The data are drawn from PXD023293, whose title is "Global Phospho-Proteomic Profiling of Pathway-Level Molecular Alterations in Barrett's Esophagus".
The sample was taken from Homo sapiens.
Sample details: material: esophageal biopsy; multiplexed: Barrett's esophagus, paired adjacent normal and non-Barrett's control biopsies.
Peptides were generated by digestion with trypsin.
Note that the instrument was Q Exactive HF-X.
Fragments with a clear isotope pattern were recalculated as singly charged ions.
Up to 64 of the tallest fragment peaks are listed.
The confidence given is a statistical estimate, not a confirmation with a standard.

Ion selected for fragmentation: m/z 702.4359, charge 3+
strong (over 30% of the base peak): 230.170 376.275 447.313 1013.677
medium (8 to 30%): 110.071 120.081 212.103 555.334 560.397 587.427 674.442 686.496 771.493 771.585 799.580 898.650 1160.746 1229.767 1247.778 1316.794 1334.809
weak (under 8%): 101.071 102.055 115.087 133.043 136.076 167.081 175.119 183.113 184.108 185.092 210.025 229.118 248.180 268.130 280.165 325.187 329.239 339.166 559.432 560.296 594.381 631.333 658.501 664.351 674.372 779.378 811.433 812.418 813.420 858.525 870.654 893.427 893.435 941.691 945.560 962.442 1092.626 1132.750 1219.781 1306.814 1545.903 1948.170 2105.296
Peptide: [TMT6plex]-K[TMT6plex]VIVDFSSPNIAK[TMT6plex]
P(correct): 0.99
PTMs: a TMT 6/10/11-plex tag on the N-terminus, a TMT 6/10/11-plex tag on K1 and a TMT 6/10/11-plex tag on K13; Chemical formula: C89[13C]12H168N19[15N]3O25; Species: Homo sapiens; Observed mass: 2104.286 Da; Stretches of unproven order: none
Labelled peaks:
1013.677 → b5
447.313 → y2
230.170 → intact tag
376.275 → y1
771.493 → y5
799.580 → b3
1160.746 → b6
1247.778 → b7
1316.794 → b8-H2O
686.496 → b2
212.103 → PN internal
560.397 → y3
674.442 → y4
1229.767 → b7-H2O
1334.809 → b8
771.585 → a3
898.650 → b4
587.427 → b1
120.081 → imm F
658.501 → a2
1306.814 → a8
1132.750 → a6
1219.781 → a7
2105.296 → precursor
1545.903 → b10
858.525 → y6
945.560 → y7
325.187 → PNI internal
1092.626 → y8
870.654 → a4
559.432 → a1
167.081 → SP-H2O internal
185.092 → SP internal
184.108 → PN-CO internal